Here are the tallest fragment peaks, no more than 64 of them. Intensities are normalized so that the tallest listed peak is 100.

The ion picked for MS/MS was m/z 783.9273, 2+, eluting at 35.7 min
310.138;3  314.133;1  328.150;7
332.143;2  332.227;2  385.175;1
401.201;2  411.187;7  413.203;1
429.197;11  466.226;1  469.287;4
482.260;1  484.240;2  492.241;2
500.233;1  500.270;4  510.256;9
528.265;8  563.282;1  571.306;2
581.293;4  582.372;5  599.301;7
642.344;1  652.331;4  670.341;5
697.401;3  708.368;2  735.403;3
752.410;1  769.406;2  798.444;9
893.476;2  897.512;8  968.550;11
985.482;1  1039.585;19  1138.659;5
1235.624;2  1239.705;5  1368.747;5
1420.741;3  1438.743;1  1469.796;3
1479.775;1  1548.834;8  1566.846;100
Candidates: {"PTETVAAVTDLHGKK": 0.99}
Modified residues: none
Calculated mass: 1565.8413 Da
Mass error: -0.8 ppm
Explained intensity: 91%
Cleavages seen: 13 of 14
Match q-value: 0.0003
Interpreted peaks: 1566.846 is parent, 1039.585 is y10, 968.550 is y9, 429.197 is b4, 510.256 is b5-18, 798.444 is y7, 528.265 is b5, 897.512 is y8, 411.187 is b4-18, 599.301 is b6, 328.150 is b3, 670.341 is b7, 582.372 is y5, 1138.659 is y11, 1368.747 is y13, 1239.705 is y12, 652.331 is b7-18, 469.287 is y4, 581.293 is b6-18, 500.270 is a5, 310.138 is b3-18, 735.403 is y14^2+, 1469.796 is y14, 697.401 is y6, 1420.741 is b14, 769.406 is b8, 332.227 is y3, 571.306 is a6, 401.201 is a4, 1235.624 is b12, 332.143 is internal-TET, 314.133 is internal-TET-18, 985.482 is b10, 642.344 is a7

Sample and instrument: Sample organism: Caulobacter vibrioides NA1000. Experimental condition: strain: NA1000; material: whole cells. The protease here was trypsin. Acquisition instrument: timsTOF Pro.